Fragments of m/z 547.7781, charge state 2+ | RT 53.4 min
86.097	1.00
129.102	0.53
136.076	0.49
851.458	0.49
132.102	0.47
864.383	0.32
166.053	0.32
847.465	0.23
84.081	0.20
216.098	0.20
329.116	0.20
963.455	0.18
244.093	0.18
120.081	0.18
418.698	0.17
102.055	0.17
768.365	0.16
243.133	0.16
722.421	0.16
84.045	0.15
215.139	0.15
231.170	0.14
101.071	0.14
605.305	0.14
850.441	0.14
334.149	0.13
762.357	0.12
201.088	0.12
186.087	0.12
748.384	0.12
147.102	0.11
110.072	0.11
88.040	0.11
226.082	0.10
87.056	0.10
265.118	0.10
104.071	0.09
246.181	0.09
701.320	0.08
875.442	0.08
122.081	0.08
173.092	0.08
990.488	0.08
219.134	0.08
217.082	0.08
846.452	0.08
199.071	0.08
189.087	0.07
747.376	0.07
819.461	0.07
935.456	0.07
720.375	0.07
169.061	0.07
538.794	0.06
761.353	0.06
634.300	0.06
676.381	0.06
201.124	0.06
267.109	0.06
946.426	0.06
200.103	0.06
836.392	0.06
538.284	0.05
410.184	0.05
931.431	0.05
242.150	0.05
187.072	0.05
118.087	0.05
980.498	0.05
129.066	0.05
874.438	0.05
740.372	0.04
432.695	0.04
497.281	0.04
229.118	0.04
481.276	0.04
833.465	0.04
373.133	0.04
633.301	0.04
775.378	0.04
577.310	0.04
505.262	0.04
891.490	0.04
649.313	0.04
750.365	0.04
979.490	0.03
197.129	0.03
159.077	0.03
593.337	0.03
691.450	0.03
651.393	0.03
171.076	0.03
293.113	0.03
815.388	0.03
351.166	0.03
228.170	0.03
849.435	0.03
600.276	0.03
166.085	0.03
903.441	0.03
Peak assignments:
mz,ion
132.102,y1
231.170,y2
722.421,y6
851.458,y7
980.498,y8
244.093,b2
373.133,b3
600.276,b5
701.320,b6
351.166,b6(2+)
864.383,b7
432.695,b7(2+)
963.455,b8
833.465,y7-H2O
226.082,b2-H2O
946.426,b8-NH3
87.056,a1
216.098,a2
836.392,a7
935.456,a8
84.045,imm. E-H2O
86.097,imm. L/I
102.055,imm. E
136.076,imm. Y
First choice: NEEARTYVL (secure)
Modifications: none
Elemental formula: C47H75N13O17
Theoretical neutral mass: 1093.5404 Da
Cleavages seen: 7 of 8
Protein: Mitogen-activated protein kinase kinase kinase 6 (MAP3K6, O95382)
Measured neutral mass: 1093.542 Da
Order taken from the database: A4-R5

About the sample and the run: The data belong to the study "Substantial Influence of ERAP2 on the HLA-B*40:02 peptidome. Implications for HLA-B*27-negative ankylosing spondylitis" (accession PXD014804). Sample species: Homo sapiens. Experimental condition: strain: HMy2.C1R transfected with HLA-B*40:02; material: B lymphoblastoid cells; extract: HLA class I-bound peptides (W6/32 immunoaffinity, acid elution). Which protease was used? None; the peptides were measured undigested. Fragmentation by HCD; spectra measured on Q Exactive.